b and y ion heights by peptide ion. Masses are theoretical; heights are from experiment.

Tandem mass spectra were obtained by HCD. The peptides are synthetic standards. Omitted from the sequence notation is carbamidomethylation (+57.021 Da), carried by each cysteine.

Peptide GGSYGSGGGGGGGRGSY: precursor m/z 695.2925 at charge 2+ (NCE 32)
115.050|20 [b2]
182.081|50 [y1]
202.082|200 [b3]
269.113|20 [y2]
355.664|10 [y8²⁺]
365.146|50 [b4]
412.686|20 [y10²⁺]
422.167|60 [b5]
441.197|20 [y11²⁺]
482.236|30 [y4]
484.713|50 [y12²⁺]
509.199|40 [b6]
513.223|60 [y13²⁺]
539.257|60 [y5]
566.221|20 [b7]
594.755|140 [y14²⁺]
596.279|120 [y6]
604.756|10 [b16²⁺]
623.242|20 [b8]
638.271|10 [y15²⁺]
653.300|170 [y7]
710.322|280 [y8]
767.343|370 [y9]
824.365|520 [y10]
881.386|970 [y11]
968.418|730 [y12]
1025.439|1000 [y13]
1064.450|20 [b14]
1188.503|60 [y14]

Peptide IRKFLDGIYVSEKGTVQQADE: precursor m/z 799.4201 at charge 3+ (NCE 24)
148.060|440 [y1]
263.087|640 [y2]
334.124|270 [y3]
387.237|60 [b6²⁺]
462.183|270 [y4]
472.290|270 [b8²⁺]
553.821|370 [b9²⁺]
590.242|300 [y5]
603.356|590 [b10²⁺]
646.872|100 [b11²⁺]
658.440|40 [b5]
711.393|150 [b12²⁺]
773.467|140 [b6]
775.440|290 [b13²⁺]
803.951|100 [b14²⁺]
847.379|60 [y8]
854.475|220 [b15²⁺]
904.009|800 [b16²⁺]
943.572|180 [b8]
968.039|1000 [b17²⁺]
975.474|60 [y9]
1032.068|580 [b18²⁺]
1067.586|510 [b19²⁺]
1104.517|100 [y10]
1106.636|70 [b9]
1125.100|180 [b20²⁺]
1191.549|230 [y11]
1205.704|110 [b10]
1290.617|90 [y12]

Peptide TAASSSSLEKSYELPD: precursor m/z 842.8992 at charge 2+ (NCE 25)
173.092|40 [b2]
231.098|1000 [y2]
244.129|30 [b3]
331.161|20 [b4]
344.182|90 [y3]
671.312|60 [b13²⁺]
705.341|20 [b8]
727.854|30 [b14²⁺]
834.384|40 [b9]
851.415|20 [y7]
980.457|20 [y8]
1049.511|10 [b11]
1180.573|20 [y10]
1212.574|20 [b12]
1267.605|20 [y11]
1341.617|80 [b13]
1354.637|10 [y12]
1454.701|210 [b14]

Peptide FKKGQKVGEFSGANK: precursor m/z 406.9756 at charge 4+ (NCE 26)
147.113|80 [y1]
166.600|20 [y3²⁺]
195.111|60 [y4²⁺]
231.147|20 [b4²⁺]
238.627|210 [y5²⁺]
261.156|170 [y2]
276.171|70 [b2]
312.161|50 [y6²⁺]
332.193|160 [y3]
334.863|40 [b9³⁺]
359.224|20 [b6²⁺]
383.885|250 [b10³⁺]
389.214|1000 [y4]
408.758|30 [b7²⁺]
412.896|180 [b11³⁺]
431.903|30 [b12³⁺]
437.269|40 [b8²⁺]
450.577|30 [y13³⁺]
476.246|650 [y5]
493.276|130 [y14³⁺]
501.790|290 [b9²⁺]
575.324|210 [b10²⁺]
589.346|20 [b5]
618.840|30 [b11²⁺]
623.315|50 [y6]
647.351|50 [b12²⁺]
682.870|40 [b13²⁺]

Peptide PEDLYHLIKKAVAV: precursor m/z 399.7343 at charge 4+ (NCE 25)
118.086|220 [y1]
189.123|60 [y2]
227.103|50 [b2]
342.130|80 [b3]
378.172|200 [b6²⁺]
418.936|10 [y11³⁺]
421.297|20 [y8²⁺]
434.714|80 [b7²⁺]
436.915|30 [b11³⁺]
455.214|50 [b4]
469.938|150 [b12³⁺]
487.324|20 [y5]
489.827|70 [y9²⁺]
493.617|1000 [b13³⁺]
500.292|20 [y13³⁺]
571.358|30 [y10²⁺]
618.277|60 [b5]
619.351|20 [b10²⁺]
654.869|40 [b11²⁺]
704.403|10 [b12²⁺]
755.336|40 [b6]
868.420|10 [b7]

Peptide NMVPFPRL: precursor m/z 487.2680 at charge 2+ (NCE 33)
132.102|10 [y1]
246.091|260 [b2]
315.192|70 [y5²⁺]
345.159|160 [b3]
385.256|70 [y3]
532.324|30 [y4]
629.377|1000 [y5]
728.445|140 [y6]

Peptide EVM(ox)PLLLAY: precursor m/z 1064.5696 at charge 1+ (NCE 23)
376.154|80 [b3]
586.291|140 [b5]
689.423|420 [y6]
699.375|510 [b6]
812.459|880 [b7]
836.459|90 [y7]
883.496|1000 [b8]